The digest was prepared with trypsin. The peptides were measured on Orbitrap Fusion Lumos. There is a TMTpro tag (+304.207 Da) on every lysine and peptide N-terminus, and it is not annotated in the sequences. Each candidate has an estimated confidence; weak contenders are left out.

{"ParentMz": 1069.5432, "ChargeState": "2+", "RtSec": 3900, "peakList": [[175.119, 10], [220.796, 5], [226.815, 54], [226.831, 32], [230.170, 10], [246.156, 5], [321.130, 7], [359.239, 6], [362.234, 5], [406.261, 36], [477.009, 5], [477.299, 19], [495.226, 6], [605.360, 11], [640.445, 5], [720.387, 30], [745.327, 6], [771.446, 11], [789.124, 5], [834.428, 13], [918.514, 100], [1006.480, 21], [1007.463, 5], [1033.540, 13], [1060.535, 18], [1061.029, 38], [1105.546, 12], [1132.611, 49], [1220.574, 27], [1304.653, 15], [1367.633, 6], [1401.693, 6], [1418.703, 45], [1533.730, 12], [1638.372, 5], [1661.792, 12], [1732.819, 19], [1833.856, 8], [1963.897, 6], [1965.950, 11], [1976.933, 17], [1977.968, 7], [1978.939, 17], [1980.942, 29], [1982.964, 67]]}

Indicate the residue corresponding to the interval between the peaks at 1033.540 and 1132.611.
The interval measures 99.071 and matches valine (V), residue mass 99.068.

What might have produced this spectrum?
1. TAQDNGDVDFGQNLIAR (prob. 99%)

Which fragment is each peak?
175.119 -> y1, 246.156 -> y2, 359.239 -> y3, 406.261 -> b1, 477.299 -> b2, 605.360 -> b3, 720.387 -> b4, 771.446 -> y7, 834.428 -> b5, 918.514 -> y8, 1006.480 -> b7, 1033.540 -> y9, 1060.535 -> parent-H2O++, 1061.029 -> parent-NH3++, 1105.546 -> b8, 1132.611 -> y10, 1220.574 -> b9, 1304.653 -> y12, 1367.633 -> b10, 1401.693 -> y13-NH3, 1418.703 -> y13, 1533.730 -> y14, 1661.792 -> y15, 1732.819 -> y16